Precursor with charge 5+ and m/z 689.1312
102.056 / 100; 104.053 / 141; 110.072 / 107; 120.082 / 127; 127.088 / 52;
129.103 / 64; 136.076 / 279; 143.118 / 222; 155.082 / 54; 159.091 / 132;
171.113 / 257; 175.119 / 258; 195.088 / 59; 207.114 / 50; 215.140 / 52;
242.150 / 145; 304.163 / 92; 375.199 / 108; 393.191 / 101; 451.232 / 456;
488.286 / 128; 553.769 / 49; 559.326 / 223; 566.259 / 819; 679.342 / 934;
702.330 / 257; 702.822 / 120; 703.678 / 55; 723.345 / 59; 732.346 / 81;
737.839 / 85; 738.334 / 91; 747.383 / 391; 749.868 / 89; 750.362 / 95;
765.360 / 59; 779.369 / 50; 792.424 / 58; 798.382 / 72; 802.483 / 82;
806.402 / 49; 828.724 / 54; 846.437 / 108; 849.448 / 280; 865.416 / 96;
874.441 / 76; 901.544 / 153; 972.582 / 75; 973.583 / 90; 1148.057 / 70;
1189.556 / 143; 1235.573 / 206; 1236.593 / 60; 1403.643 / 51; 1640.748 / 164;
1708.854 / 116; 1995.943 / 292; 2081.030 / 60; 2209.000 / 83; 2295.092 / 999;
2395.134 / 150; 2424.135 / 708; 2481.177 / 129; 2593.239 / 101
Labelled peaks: none made
Proposed peptides: unidentified
Measured neutral mass: 3440.620 Da

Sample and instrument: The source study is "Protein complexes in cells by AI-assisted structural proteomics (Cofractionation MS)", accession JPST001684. Sample organism: Bacillus subtilis subsp. subtilis str. 168. Experimental condition: strain: 168. Digestion enzyme: trypsin. Run on Q Exactive.